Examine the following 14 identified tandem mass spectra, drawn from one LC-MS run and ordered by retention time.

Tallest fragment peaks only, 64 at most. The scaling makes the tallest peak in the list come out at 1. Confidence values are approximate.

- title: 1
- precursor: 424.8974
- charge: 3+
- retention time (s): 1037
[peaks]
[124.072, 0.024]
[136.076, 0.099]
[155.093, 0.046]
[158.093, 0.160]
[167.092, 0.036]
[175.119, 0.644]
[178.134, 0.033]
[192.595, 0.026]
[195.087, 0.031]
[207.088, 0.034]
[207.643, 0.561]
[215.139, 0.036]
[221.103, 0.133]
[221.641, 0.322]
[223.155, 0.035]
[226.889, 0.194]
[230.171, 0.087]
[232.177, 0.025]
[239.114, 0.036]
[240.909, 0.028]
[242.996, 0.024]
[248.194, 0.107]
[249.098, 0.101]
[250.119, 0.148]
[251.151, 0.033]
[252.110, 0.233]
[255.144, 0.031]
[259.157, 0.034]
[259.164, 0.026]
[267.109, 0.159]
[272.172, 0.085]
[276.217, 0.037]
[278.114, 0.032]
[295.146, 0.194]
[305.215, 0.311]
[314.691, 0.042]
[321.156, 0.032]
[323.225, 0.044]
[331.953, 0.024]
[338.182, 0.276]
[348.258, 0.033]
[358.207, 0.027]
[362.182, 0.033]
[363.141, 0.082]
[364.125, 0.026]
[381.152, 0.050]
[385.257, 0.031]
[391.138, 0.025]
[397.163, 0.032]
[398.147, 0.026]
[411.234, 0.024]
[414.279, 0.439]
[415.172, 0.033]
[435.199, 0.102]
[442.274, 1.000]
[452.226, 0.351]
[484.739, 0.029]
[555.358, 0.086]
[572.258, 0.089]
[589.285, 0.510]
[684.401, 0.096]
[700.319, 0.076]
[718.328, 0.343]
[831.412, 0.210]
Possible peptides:
1) [TMTpro]-HLEHNYR - very high
Modifications: a TMTpro tag on the N-terminus
Identified fragments: 136.076 is immonium Y, 158.093 is y1-NH3, 175.119 is y1, 221.641 is b1^2, 239.114 is int(EH-CO), 249.098 is int(EH-H2O), 250.119 is int(NY-CO), 252.110 is int(HN), 267.109 is int(EH), 278.114 is int(NY), 295.146 is y4^2, 305.215 is intact tag, 321.156 is y2-NH3, 338.182 is y2, 363.141 is int(EHN-H2O), 381.152 is int(EHN), 411.234 is b4^2, 414.279 is a1, 415.172 is int(HNY), 435.199 is y3-NH3, 442.274 is b1, 452.226 is y3, 555.358 is b2, 572.258 is y4-NH3, 589.285 is y4, 684.401 is b3, 700.319 is y5-H2O, 718.328 is y5, 831.412 is y6

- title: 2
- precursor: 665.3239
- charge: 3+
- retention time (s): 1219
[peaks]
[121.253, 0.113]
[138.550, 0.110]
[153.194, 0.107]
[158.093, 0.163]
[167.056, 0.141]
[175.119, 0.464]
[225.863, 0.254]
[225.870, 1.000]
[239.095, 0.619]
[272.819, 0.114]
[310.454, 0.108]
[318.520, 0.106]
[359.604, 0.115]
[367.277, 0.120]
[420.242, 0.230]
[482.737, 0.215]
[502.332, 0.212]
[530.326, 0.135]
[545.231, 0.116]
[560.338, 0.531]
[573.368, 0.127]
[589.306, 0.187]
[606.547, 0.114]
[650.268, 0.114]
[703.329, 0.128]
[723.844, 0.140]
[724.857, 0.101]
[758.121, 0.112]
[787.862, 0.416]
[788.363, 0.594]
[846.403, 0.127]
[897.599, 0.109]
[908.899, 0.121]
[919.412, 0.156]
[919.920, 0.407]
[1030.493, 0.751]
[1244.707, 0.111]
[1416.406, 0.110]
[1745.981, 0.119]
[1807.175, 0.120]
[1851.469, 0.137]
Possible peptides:
1) [TMTpro]-DEGSRDPSQEAGTQGR - high
Modifications: a TMTpro tag on the N-terminus | Organism: Rattus norvegicus
Identified fragments: 158.093 is y1-NH3, 175.119 is y1, 420.242 is b1, 482.737 is b6^2, 589.306 is y6, 703.329 is b10^2, 787.862 is y15^2, 788.363 is y15^2 13C, 846.403 is y8, 1030.493 is y10

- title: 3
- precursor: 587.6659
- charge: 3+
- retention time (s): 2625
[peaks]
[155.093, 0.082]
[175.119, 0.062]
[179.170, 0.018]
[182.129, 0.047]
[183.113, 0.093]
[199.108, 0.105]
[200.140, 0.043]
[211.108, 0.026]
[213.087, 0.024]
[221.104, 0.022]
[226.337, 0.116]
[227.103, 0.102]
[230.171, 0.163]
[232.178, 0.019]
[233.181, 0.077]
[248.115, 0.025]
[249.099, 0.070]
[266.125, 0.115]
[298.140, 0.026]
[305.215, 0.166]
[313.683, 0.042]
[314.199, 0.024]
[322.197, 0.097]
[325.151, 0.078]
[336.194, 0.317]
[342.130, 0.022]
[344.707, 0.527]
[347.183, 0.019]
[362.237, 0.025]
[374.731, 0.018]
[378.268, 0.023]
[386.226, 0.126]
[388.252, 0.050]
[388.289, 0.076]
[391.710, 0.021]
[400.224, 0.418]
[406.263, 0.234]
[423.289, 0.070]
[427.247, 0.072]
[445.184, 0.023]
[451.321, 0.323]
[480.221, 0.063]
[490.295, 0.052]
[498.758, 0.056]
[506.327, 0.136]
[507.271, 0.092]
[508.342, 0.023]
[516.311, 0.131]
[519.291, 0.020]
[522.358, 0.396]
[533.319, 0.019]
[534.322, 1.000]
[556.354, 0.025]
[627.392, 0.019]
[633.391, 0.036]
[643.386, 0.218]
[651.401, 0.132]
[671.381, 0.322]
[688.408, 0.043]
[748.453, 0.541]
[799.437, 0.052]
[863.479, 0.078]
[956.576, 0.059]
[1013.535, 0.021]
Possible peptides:
1) [TMTpro]-TQHQVDPEAK[TMTpro] - very high
Modifications: a TMTpro tag on the N-terminus and a TMTpro tag on K10
Identified fragments: 199.108 is int(PE-CO), 213.087 is int(DP), 227.103 is int(PE), 266.125 is int(QH), 298.140 is int(PEA), 305.215 is intact tag, 336.194 is b3^2, 342.130 is int(DPE), 374.731 is y4^2, 378.268 is a1, 391.710 is b4-NH3^2, 400.224 is b4^2, 406.263 is b1, 451.321 is y1, 480.221 is int(HQVD), 498.758 is b6-NH3^2, 506.327 is a2, 507.271 is b6^2, 516.311 is b2-H2O, 522.358 is y2, 534.322 is b2, 633.391 is y3-H2O, 643.386 is a3, 651.401 is y3, 671.381 is b3, 748.453 is y4, 799.437 is b4, 863.479 is y5, 1013.535 is b6

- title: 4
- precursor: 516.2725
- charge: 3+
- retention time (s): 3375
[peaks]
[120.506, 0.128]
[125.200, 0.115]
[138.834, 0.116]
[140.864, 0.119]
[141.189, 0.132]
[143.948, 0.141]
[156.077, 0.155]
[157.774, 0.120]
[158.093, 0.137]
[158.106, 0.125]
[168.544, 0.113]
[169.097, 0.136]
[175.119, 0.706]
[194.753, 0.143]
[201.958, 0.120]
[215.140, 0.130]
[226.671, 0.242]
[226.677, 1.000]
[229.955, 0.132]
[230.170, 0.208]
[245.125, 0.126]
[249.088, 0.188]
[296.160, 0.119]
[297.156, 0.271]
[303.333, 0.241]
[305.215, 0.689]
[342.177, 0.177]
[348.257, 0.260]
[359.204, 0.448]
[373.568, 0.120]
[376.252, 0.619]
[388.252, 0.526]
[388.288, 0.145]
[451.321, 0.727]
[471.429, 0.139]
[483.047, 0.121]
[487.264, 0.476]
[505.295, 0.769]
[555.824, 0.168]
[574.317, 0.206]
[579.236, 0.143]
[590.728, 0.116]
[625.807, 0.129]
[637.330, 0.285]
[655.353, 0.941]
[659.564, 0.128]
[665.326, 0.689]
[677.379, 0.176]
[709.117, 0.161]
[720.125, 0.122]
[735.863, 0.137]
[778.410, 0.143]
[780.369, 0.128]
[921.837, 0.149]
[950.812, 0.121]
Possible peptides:
1) [TMTpro]-AEC[Carbamidomethyl]LNPAQPSR - very high
Modifications: a TMTpro tag on the N-terminus and carbamidomethylation on C3
Identified fragments: 158.093 is y1-NH3, 169.097 is int(PA), 175.119 is y1, 245.125 is y2-NH3, 297.156 is int(PAQ), 305.215 is intact tag, 342.177 is y3-NH3, 348.257 is a1, 359.204 is y3, 376.252 is b1, 487.264 is y4, 505.295 is b2, 637.330 is a3, 655.353 is y6, 665.326 is b3, 778.410 is b4

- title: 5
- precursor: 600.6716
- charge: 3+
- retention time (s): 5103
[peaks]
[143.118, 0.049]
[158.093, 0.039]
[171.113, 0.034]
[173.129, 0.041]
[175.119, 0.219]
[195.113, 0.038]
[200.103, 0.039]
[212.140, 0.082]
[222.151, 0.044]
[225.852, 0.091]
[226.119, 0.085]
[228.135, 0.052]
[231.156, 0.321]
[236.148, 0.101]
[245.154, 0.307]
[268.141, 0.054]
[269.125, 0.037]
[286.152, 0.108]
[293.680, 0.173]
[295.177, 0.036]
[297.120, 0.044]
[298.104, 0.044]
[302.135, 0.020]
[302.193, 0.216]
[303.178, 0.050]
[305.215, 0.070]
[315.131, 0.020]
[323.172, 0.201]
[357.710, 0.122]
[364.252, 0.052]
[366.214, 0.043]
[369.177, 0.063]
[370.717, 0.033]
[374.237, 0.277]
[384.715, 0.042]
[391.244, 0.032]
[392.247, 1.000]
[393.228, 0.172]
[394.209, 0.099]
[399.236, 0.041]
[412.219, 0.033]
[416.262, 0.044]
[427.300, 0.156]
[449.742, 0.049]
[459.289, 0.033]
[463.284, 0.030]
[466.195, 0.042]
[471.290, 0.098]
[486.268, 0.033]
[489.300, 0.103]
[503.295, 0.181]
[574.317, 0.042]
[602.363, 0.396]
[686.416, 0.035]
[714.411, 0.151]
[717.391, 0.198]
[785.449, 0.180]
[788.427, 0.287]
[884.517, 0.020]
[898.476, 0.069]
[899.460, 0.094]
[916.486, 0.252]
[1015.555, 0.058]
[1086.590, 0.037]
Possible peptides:
1) [TMTpro]-SPPQAVQADVSLQR - very high
Modifications: a TMTpro tag on the N-terminus | Organism: Rattus norvegicus
Identified fragments: 143.118 is int(AV-CO), 158.093 is y1-NH3, 171.113 is int(AV), 175.119 is y1, 195.113 is int(PP), 200.103 is int(QA), 226.119 is int(PQ), 228.135 is int(VQ), 286.152 is y2-NH3, 302.135 is int(DVS), 303.178 is y2, 305.215 is intact tag, 315.131 is int(QAD), 323.172 is int(PPQ), 364.252 is a1, 392.247 is b1, 394.209 is int(PPQA), 399.236 is y3-NH3, 416.262 is y3, 449.742 is y8-H2O^2, 471.290 is b2-H2O, 486.268 is y4-NH3, 489.300 is b2, 503.295 is y4, 602.363 is y5, 686.416 is a4, 714.411 is b4, 717.391 is y6, 785.449 is b5, 788.427 is y7, 884.517 is b6, 898.476 is y8-H2O, 899.460 is y8-NH3, 916.486 is y8, 1015.555 is y9, 1086.590 is y10

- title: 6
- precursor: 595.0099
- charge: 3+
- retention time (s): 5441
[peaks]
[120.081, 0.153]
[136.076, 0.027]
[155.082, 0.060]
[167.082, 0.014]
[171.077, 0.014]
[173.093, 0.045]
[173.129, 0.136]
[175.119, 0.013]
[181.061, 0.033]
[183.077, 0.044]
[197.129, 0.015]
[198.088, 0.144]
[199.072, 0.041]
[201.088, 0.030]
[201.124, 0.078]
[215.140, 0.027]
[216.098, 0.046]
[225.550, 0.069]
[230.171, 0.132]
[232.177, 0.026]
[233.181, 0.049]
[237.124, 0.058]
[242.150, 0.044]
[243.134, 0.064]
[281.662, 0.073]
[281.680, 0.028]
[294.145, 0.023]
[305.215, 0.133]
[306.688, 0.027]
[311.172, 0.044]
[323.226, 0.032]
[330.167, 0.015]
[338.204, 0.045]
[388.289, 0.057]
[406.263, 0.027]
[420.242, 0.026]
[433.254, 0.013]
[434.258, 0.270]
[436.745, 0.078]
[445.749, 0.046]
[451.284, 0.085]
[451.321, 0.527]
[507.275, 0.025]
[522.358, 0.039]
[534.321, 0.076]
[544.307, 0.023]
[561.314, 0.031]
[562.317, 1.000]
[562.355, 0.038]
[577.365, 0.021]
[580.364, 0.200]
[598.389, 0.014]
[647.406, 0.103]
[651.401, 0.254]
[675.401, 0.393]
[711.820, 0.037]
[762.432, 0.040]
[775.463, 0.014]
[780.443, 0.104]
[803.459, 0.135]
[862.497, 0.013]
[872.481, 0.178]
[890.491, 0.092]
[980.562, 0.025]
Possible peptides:
1) [TMTpro]-EQIQSLEAEK[TMTpro] - very high
Modifications: a TMTpro tag on the N-terminus and a TMTpro tag on K10 | Organism: Rattus norvegicus
Identified fragments: 173.093 is int(EA-CO), 173.129 is int(SL-CO), 183.077 is int(EA-H2O), 198.088 is int(QS-H2O), 201.088 is int(EA), 201.124 is int(SL), 215.140 is int(LE-CO), 216.098 is int(QS), 242.150 is int(QI), 243.134 is int(LE), 281.680 is y2-H2O^2, 305.215 is intact tag, 330.167 is int(SLE), 406.263 is a1, 434.258 is b1, 451.321 is y1, 534.321 is a2, 544.307 is b2-H2O, 562.317 is b2, 562.355 is y2-H2O, 580.364 is y2, 647.406 is a3, 651.401 is y3, 675.401 is b3, 762.432 is y4-H2O, 775.463 is a4, 780.443 is y4, 803.459 is b4, 862.497 is a5, 872.481 is b5-H2O, 890.491 is b5, 980.562 is y6

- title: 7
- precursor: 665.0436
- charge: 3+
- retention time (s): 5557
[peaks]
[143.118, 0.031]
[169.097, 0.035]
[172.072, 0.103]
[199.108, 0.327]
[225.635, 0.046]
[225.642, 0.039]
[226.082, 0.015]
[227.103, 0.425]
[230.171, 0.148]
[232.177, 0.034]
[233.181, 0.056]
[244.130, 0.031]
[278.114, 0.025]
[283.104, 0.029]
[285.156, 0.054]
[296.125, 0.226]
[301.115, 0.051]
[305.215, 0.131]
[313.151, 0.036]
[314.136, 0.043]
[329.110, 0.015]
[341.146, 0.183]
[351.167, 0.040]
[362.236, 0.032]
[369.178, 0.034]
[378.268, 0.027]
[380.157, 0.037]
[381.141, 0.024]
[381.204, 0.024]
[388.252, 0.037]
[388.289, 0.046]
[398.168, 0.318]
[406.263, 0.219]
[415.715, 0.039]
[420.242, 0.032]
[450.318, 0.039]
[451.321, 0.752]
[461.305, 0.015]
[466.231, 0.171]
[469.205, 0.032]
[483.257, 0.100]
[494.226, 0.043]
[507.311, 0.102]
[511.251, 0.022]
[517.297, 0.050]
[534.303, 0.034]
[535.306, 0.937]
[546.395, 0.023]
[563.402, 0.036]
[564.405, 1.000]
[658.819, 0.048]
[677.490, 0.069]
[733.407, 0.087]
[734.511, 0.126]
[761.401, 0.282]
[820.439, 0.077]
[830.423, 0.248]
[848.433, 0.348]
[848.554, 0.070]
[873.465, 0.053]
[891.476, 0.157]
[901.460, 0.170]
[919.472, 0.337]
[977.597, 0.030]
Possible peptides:
1) [TMTpro]-TEPESAPENGILK[TMTpro] - very high
Modifications: a TMTpro tag on the N-terminus and a TMTpro tag on K13 | Organism: Rattus norvegicus
Identified fragments: 169.097 is int(AP), 172.072 is int(NG), 199.108 is int(EP-CO), 227.103 is int(EP), 283.104 is int(ENG-H2O), 285.156 is int(NGI), 296.125 is int(PES-H2O), 301.115 is int(ENG), 305.215 is intact tag, 314.136 is int(PES), 341.146 is int(PEN), 378.268 is a1, 398.168 is int(PENG), 406.263 is b1, 451.321 is y1, 507.311 is a2, 511.251 is int(PENGI), 517.297 is b2-H2O, 535.306 is b2, 546.395 is y2-H2O, 564.405 is y2, 677.490 is y3, 733.407 is a4, 734.511 is y4, 761.401 is b4, 820.439 is a5, 830.423 is b5-H2O, 848.433 is b5, 848.554 is y5, 891.476 is a6, 901.460 is b6-H2O, 919.472 is b6, 977.597 is y6

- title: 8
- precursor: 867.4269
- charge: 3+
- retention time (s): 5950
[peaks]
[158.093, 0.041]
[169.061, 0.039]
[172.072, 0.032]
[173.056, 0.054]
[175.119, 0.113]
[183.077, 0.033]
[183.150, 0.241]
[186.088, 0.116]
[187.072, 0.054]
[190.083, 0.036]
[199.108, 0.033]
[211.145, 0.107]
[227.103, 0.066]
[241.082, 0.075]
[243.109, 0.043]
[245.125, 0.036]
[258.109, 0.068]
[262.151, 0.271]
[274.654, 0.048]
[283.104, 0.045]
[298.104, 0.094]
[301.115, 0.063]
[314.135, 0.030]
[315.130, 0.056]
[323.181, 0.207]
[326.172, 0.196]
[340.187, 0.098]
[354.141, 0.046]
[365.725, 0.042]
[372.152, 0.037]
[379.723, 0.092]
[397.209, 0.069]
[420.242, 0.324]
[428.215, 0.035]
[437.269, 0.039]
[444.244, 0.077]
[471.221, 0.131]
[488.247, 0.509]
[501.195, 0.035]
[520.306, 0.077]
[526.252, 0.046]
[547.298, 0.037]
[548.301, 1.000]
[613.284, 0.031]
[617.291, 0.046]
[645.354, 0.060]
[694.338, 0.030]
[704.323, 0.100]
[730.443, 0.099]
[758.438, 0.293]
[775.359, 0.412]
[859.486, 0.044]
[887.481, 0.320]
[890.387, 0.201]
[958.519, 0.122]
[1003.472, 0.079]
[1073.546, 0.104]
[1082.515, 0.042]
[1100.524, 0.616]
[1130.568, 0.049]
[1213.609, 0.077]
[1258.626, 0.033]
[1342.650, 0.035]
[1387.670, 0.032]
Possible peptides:
1) [TMTpro]-DQPLEADGQELPLDASEPESR - very high
Modifications: a TMTpro tag on the N-terminus | Organism: Rattus norvegicus
Identified fragments: 158.093 is y1-NH3, 173.056 is int(DG), 175.119 is y1, 183.150 is int(PL-CO), 186.088 is int(GQ), 187.072 is int(AD), 199.108 is int(EP-CO), 211.145 is int(PL), 227.103 is int(EP), 245.125 is y2-NH3, 258.109 is int(QE), 262.151 is y2, 301.115 is int(DGQ), 314.135 is int(SEP), 315.130 is int(GQE), 326.172 is int(PLD), 340.187 is int(PLE), 372.152 is int(ADGQ), 397.209 is int(PLDA), 420.242 is b1, 428.215 is int(GQEL), 471.221 is y4-NH3, 488.247 is y4, 520.306 is a2, 526.252 is int(PLEAD), 548.301 is b2, 613.284 is int(PLDASE), 617.291 is y5, 645.354 is b3, 704.323 is y6, 730.443 is a4, 758.438 is b4, 775.359 is y7, 859.486 is a5, 887.481 is b5, 890.387 is y8, 958.519 is b6, 1003.472 is y9, 1073.546 is b7, 1082.515 is y10-H2O, 1100.524 is y10, 1130.568 is b8, 1213.609 is y11, 1258.626 is b9, 1342.650 is y12, 1387.670 is b10

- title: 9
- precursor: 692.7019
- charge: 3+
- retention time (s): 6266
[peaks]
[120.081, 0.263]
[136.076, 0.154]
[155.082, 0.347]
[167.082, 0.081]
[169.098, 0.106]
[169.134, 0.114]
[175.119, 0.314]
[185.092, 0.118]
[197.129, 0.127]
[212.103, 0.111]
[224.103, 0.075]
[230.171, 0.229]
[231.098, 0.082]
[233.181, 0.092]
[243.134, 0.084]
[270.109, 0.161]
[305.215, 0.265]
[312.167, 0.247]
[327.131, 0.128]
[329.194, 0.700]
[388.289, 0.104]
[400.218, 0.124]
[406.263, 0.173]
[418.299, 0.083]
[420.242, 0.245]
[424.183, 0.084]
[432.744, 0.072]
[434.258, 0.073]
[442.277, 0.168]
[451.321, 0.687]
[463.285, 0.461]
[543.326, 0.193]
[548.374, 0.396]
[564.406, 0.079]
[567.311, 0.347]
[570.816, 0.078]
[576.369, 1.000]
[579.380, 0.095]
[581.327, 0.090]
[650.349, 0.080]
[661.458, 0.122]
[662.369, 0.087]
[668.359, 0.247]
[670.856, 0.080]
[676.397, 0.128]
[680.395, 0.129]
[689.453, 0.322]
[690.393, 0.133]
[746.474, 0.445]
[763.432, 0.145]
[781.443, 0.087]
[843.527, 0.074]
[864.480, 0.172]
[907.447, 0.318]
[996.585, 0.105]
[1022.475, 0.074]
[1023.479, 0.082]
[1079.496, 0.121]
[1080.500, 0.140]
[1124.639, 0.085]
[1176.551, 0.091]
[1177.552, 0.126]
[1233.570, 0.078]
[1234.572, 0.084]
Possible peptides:
1) [TMTpro]-TGLLGPGPGDGC[Carbamidomethyl]FTLPGR - very high
Modifications: a TMTpro tag on the N-terminus and carbamidomethylation on C12
Identified fragments: 120.081 is immonium F, 155.082 is int(GP), 175.119 is y1, 212.103 is int(GPG), 270.109 is int(PGD), 305.215 is intact tag, 312.167 is y3-NH3, 327.131 is int(GPGD), 329.194 is y3, 406.263 is b1, 424.183 is int(PGPGD), 442.277 is y4, 463.285 is b2, 543.326 is y5, 548.374 is a3, 576.369 is b3, 661.458 is a4, 689.453 is b4, 690.393 is y6, 746.474 is b5, 843.527 is b6, 907.447 is y8, 1022.475 is y9, 1023.479 is y9 13C, 1079.496 is y10, 1080.500 is y10 13C, 1176.551 is y11, 1177.552 is y11 13C, 1233.570 is y12, 1234.572 is y12 13C

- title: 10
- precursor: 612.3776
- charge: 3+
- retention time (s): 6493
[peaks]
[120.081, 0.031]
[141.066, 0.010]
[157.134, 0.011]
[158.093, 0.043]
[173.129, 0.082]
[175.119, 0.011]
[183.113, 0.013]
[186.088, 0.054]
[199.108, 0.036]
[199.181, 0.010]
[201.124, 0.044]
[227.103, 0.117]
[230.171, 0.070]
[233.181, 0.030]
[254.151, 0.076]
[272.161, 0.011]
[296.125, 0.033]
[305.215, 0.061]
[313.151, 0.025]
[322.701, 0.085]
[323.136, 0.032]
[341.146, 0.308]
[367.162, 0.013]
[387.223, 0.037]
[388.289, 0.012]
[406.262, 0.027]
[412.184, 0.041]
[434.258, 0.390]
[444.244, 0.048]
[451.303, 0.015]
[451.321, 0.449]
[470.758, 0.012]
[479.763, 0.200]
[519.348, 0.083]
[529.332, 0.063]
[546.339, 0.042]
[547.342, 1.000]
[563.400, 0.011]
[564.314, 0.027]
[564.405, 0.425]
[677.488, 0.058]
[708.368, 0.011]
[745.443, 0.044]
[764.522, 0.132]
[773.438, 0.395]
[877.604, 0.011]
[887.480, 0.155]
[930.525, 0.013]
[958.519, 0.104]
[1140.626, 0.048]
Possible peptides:
1) [TMTpro]-ELPENALSILK[TMTpro] - very high
Modifications: a TMTpro tag on the N-terminus and a TMTpro tag on K11
Identified fragments: 158.093 is int(NA-CO), 173.129 is int(LS-CO), 183.113 is int(LS-H2O), 186.088 is int(NA), 199.108 is int(PE-CO), 201.124 is int(LS), 227.103 is int(PE), 254.151 is int(ALS-H2O), 272.161 is int(ALS), 305.215 is intact tag, 323.136 is int(PEN-H2O), 341.146 is int(PEN), 406.262 is a1, 412.184 is int(PENA), 434.258 is b1, 451.321 is y1, 519.348 is a2, 529.332 is b2-H2O, 547.342 is b2, 564.405 is y2, 677.488 is y3, 745.443 is a4, 764.522 is y4, 773.438 is b4, 877.604 is y5, 887.480 is b5, 930.525 is a6, 958.519 is b6, 1140.626 is b8-H2O

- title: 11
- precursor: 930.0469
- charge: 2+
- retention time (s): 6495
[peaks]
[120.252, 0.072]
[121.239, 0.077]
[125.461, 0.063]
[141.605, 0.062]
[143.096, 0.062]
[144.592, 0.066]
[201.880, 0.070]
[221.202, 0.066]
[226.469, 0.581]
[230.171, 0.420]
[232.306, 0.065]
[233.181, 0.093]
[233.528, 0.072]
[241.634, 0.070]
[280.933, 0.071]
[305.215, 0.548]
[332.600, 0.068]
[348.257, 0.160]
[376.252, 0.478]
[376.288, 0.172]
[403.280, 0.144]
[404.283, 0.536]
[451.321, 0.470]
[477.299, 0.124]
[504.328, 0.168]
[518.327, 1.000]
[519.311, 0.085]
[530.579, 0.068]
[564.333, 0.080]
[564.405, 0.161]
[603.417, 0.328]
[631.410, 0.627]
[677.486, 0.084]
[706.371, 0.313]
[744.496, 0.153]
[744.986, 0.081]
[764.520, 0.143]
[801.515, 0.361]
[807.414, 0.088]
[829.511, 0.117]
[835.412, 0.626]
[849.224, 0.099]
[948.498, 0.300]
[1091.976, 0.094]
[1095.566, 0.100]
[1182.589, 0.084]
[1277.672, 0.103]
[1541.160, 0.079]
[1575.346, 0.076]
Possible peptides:
1) [TMTpro]-ATNDEIFSILK[TMTpro] - very high
Modifications: a TMTpro tag on the N-terminus and a TMTpro tag on K11 | Organism: Rattus norvegicus
Identified fragments: 305.215 is intact tag, 348.257 is a1, 376.252 is b1, 451.321 is y1, 477.299 is b2, 504.328 is y6-NH3^2, 564.405 is y2, 677.486 is y3, 706.371 is b4, 764.520 is y4, 807.414 is a5, 835.412 is b5, 948.498 is b6, 1095.566 is b7, 1182.589 is b8, 1277.672 is b9-H2O

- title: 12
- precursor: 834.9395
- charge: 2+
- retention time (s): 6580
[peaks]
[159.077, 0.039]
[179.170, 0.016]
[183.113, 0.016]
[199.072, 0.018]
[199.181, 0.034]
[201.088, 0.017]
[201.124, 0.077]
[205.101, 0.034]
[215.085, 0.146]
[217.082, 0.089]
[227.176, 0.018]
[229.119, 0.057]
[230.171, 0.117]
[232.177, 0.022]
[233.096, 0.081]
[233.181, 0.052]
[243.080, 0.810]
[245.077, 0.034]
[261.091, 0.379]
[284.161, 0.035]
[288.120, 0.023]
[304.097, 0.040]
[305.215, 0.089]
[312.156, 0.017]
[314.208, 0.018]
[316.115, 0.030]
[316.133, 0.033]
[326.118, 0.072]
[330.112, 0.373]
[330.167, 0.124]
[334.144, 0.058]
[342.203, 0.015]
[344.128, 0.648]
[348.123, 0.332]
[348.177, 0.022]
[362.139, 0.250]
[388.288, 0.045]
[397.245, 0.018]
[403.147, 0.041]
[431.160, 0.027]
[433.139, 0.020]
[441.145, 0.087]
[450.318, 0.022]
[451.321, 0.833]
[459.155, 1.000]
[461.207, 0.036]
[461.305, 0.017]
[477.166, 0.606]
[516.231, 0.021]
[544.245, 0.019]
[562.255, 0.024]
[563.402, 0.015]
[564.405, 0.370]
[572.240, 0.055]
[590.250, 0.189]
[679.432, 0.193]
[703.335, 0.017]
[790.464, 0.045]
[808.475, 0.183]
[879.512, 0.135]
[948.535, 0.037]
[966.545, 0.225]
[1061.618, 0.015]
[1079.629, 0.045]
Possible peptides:
1) [Acetyl]-SMTDLLSAEDIK[TMTpro] - very high
Modifications: acetylation on the N-terminus and a TMTpro tag on K12 | Organism: Rattus norvegicus
Identified fragments: 159.077 is int(SA), 183.113 is int(LS-H2O), 199.072 is int(TD-H2O), 199.181 is int(LL-CO), 201.088 is int(AE), 201.124 is int(LS), 217.082 is int(TD), 227.176 is int(LL), 229.119 is int(DL), 233.096 is a2, 243.080 is b2-H2O, 245.077 is int(ED), 261.091 is b2, 288.120 is int(SAE), 305.215 is intact tag, 312.156 is int(TDL-H2O), 314.208 is int(LLS), 316.115 is int(AED), 330.112 is int(MTD-H2O), 330.167 is int(TDL), 334.144 is a3, 342.203 is int(DLL), 344.128 is b3-H2O, 348.123 is int(MTD), 362.139 is b3, 403.147 is int(SAED), 451.321 is y1, 459.155 is b4-H2O, 461.207 is int(MTDL), 477.166 is b4, 562.255 is a5, 564.405 is y2, 572.240 is b5-H2O, 590.250 is b5, 679.432 is y3, 703.335 is b6, 790.464 is y4-H2O, 808.475 is y4, 879.512 is y5, 948.535 is y6-H2O, 966.545 is y6, 1061.618 is y7-H2O, 1079.629 is y7

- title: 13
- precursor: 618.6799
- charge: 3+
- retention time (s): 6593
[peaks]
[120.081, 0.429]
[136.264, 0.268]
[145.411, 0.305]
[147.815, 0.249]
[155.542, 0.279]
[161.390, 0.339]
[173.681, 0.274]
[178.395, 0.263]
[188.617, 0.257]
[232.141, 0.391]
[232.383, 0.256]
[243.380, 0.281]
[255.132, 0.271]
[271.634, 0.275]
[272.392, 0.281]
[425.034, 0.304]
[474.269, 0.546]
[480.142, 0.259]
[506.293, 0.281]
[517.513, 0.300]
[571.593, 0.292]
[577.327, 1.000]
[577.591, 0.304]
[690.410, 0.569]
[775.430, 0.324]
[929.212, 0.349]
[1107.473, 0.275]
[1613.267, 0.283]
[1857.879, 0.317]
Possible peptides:
1) [TMTpro]-QGSLIEFSTILEGR - high
Modifications: a TMTpro tag on the N-terminus | Organism: Rattus norvegicus
Identified fragments: 120.081 is immonium F, 232.141 is y2, 474.269 is y4, 577.327 is b3, 690.410 is b4, 775.430 is y7

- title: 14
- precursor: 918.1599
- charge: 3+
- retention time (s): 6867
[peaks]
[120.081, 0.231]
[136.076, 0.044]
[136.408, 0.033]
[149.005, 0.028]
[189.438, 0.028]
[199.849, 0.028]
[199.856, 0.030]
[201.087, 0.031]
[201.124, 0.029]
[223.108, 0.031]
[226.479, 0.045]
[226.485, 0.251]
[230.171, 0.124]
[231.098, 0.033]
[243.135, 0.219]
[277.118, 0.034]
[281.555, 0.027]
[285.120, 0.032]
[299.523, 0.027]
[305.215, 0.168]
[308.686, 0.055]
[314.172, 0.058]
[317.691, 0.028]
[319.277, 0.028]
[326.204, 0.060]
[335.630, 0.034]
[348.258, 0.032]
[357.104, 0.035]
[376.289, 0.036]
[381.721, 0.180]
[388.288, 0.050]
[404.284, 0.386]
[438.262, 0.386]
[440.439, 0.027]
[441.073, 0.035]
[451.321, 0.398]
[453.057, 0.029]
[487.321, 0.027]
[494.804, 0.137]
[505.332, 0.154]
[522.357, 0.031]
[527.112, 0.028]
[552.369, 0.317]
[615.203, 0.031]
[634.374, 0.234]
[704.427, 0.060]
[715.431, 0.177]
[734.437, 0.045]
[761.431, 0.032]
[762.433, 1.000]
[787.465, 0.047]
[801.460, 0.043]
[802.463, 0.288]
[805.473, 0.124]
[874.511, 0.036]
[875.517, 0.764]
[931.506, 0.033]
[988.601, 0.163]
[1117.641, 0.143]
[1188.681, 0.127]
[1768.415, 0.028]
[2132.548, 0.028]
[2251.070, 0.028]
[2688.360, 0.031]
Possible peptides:
1) [TMTpro]-VTEQLIEAISNGDFESYTK[TMTpro] - very high
Modifications: a TMTpro tag on the N-terminus and a TMTpro tag on K19 | Organism: Rattus norvegicus
Identified fragments: 120.081 is immonium F, 136.076 is immonium Y, 201.087 is int(EA), 201.124 is int(IS), 231.098 is int(TE), 243.135 is int(IE), 277.118 is int(FE), 305.215 is intact tag, 314.172 is int(IEA), 376.289 is a1, 404.284 is b1, 451.321 is y1, 487.321 is b2-H2O, 505.332 is b2, 552.369 is y2, 634.374 is b3, 715.431 is y3, 734.437 is a4, 762.433 is b4, 802.463 is y4, 875.517 is b5, 931.506 is y5, 988.601 is b6, 1117.641 is b7, 1188.681 is b8

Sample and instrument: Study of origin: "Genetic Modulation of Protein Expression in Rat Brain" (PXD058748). The biological source of the sample is Rattus norvegicus. Protease for the digest: trypsin. The measurements used Orbitrap Fusion as the mass spectrometer and HCD for fragmentation.